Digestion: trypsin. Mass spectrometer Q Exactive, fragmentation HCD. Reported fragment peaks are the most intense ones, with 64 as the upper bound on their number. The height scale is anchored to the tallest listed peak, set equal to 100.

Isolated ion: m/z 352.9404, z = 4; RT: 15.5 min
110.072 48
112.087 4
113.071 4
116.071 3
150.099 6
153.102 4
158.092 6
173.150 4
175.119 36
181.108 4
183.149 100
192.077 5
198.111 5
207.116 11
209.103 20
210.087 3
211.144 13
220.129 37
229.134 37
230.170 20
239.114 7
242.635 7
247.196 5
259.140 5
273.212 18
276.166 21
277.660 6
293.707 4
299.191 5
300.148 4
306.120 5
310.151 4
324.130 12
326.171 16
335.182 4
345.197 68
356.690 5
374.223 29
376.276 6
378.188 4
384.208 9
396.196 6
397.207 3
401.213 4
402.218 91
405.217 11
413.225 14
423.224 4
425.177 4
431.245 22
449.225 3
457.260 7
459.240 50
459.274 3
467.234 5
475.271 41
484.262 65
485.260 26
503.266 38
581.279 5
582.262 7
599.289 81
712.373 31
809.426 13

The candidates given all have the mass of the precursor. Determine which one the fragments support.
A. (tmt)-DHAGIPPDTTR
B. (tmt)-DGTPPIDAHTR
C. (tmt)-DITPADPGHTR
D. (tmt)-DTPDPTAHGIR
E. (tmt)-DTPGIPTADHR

B
Match counts for b and y ions: 3 for A, 15 for B, 5 for C, 2 for D and 6 for E.

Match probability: 99%
What each peak is: 110.072 is immonium H, 112.087 is immonium R-NH3, 158.092 is y1-NH3, 175.119 is y1, 181.108 is internal-AH-CO, 183.149 is internal-PI-CO, 198.111 is y3-H2O++, 207.116 is y3++, 209.103 is internal-AH, 211.144 is internal-PI, 230.170 is intact tag, 239.114 is internal-HT, 242.635 is y4++, 259.140 is y2-NH3, 276.166 is y2, 300.148 is y5++, 310.151 is internal-AHT, 324.130 is internal-DAH, 326.171 is internal-PID, 345.197 is b1, 356.690 is y6++, 374.223 is a2, 384.208 is b2-H2O, 396.196 is y3-NH3, 397.207 is internal-PIDA, 402.218 is b2, 405.217 is y7++, 413.225 is y3, 423.224 is internal-PPID, 425.177 is internal-DAHT, 467.234 is y4-NH3, 475.271 is a3, 484.262 is y4, 485.260 is b3-H2O, 503.266 is b3, 581.279 is y5-H2O, 582.262 is y5-NH3, 599.289 is y5, 712.373 is y6, 809.426 is y7